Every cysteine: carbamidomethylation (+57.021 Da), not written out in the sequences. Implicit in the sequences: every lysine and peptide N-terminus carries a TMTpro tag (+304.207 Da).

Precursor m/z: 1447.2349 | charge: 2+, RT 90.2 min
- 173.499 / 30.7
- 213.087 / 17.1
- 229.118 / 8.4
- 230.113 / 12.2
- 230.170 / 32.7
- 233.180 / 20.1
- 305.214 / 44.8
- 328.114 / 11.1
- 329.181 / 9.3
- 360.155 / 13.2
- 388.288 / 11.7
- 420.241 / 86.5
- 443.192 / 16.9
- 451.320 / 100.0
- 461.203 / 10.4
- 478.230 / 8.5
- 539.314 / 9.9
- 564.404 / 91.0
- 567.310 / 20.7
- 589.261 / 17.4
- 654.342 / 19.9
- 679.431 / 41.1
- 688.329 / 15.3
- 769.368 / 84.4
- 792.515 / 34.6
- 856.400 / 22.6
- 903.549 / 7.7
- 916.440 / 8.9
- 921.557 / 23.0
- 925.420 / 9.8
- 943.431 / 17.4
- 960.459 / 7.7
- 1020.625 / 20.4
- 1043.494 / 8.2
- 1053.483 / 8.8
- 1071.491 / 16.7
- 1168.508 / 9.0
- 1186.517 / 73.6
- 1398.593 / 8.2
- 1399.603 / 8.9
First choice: DFSDSSQDPDFTQVVELDLK
Chance of being right: 0.99
Close rivals: none in contention
Theoretical neutral mass: 2892.4526 Da; Bond coverage: 15 of 19; Measured neutral mass: 2892.455 Da; Order taken from the database: P9-D10, F11-V14
Annotated peaks: 451.320 [y1], 564.404 [y2], 420.241 [b1], 769.368 [b4], 1186.517 [b8], 305.214 [cleaved tag], 679.431 [y3], 792.515 [y4], 921.557 [y5], 856.400 [b5], 567.310 [b2], 1020.625 [y6], 654.342 [b3], 589.261 [int PDFTQ], 943.431 [b6], 213.087 [int DP], 1071.491 [b7], 688.329 [int PDFTQV], 360.155 [int PDF], 230.113 [int TQ], 328.114 [int DPD], 461.203 [int PDFT], 539.314 [a2], 925.420 [b6-H2O], 329.181 [int TQV], 1168.508 [b8-H2O], 1399.603 [b10+i], 1053.483 [b7-H2O], 229.118 [int VE], 1398.593 [b10], 1043.494 [a7], 903.549 [y5-H2O]

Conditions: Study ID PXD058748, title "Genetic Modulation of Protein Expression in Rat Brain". Source organism: Rattus norvegicus. Experimental condition: material: whole brain. Proteolysis was carried out with trypsin. Precursors were fragmented using HCD; instrument: Orbitrap Fusion.